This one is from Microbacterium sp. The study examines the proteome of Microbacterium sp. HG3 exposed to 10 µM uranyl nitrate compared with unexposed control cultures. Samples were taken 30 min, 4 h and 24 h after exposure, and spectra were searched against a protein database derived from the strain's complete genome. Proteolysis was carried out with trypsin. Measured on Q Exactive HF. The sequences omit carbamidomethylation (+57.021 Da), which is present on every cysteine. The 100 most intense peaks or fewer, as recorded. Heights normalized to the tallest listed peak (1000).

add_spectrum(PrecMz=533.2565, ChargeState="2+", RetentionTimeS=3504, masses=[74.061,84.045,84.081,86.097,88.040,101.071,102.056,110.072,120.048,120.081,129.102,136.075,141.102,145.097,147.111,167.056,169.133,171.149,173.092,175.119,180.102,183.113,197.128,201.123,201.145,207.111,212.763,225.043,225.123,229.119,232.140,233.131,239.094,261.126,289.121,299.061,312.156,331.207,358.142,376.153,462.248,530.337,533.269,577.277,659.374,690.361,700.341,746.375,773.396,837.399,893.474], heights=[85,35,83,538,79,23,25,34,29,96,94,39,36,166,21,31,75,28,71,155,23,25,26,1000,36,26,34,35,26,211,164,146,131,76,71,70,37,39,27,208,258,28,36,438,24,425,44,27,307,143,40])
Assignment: DIM(ox)IDMVGR
How sure: probable, 85%
Alternative assignments: DLM(ox)LDMVGR (outside chance, 10%)
These differ only by I and L, which have the same mass.
Modifications: oxidation on M3; Monoisotopic mass: 1064.4995 Da; Precursor mass error: -0.9 ppm; Backbone bonds with an ion: 7 of 8; Neutral mass: 1064.498 Da
Ions assigned for the first candidate: y1 175.119, y2 232.140, y3 331.207, y4 462.248, y5 577.277, y6 690.361, y7 837.399, b2 229.119, b3 376.153, y7-CH4SO 773.396, b3-CH4SO 312.156, b3-H2O 358.142, a1 88.040, a2 201.123, internal IM(ox)-CO 233.131, internal IM(ox) 261.126, L/I immonium 86.097